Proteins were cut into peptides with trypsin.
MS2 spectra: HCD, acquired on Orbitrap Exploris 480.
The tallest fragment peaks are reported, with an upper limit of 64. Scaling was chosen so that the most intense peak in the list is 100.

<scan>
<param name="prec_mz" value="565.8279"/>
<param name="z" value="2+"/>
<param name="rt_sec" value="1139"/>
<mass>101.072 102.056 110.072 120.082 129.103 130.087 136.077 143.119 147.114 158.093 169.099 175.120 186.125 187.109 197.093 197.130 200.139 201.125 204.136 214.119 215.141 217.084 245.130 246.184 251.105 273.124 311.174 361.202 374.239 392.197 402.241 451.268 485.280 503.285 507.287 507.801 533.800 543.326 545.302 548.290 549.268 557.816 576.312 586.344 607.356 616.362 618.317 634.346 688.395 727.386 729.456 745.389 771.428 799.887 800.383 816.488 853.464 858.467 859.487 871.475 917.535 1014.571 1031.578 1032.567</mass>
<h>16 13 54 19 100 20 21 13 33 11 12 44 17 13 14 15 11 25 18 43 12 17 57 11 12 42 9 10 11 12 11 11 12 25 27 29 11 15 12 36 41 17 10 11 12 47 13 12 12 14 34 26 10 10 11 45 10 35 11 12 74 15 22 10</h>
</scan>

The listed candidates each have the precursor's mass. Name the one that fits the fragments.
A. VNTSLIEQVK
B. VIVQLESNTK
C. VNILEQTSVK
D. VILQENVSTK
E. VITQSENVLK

The answer is A.

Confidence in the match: firm, 99%
Fragment annotation:
101.072 imm. Q
102.056 imm. E
129.103 y1-18
130.087 y1-17
147.114 y1
186.125 a2
197.093 b2-17
214.119 b2
246.184 y2
374.239 y3
485.280 y4-18
503.285 y4
507.287 y9-18^2+
616.362 y5
729.456 y6
816.488 y7
917.535 y8
1031.578 y9